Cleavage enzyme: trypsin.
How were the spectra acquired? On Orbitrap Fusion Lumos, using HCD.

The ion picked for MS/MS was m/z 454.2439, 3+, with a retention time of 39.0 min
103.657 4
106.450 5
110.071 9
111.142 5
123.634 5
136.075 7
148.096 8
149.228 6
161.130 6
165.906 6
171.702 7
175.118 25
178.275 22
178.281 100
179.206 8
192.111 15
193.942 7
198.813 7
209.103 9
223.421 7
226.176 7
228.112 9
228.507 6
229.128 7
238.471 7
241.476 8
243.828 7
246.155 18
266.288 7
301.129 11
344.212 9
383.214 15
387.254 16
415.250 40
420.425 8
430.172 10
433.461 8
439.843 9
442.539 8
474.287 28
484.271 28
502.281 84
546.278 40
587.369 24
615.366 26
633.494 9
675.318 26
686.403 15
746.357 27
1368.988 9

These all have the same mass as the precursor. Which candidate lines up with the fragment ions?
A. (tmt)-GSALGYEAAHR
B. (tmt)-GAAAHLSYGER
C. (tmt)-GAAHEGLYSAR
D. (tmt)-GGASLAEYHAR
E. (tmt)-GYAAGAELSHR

D.

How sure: very strong, 99%
Ions assigned: 110.071 (imm. H), 136.075 (imm. Y), 175.118 (y1+), 192.111 (y3++), 209.103 (internal HA), 229.128 (y2-NH3+), 246.155 (y2+), 301.129 (internal YH), 344.212 (b2+), 383.214 (y3+), 387.254 (a3+), 415.250 (b3+), 430.172 (internal EYH), 474.287 (a4+), 484.271 (b4-H2O+), 502.281 (b4+), 546.278 (y4+), 587.369 (a5+), 615.366 (b5+), 675.318 (y5+), 686.403 (b6+), 746.357 (y6+)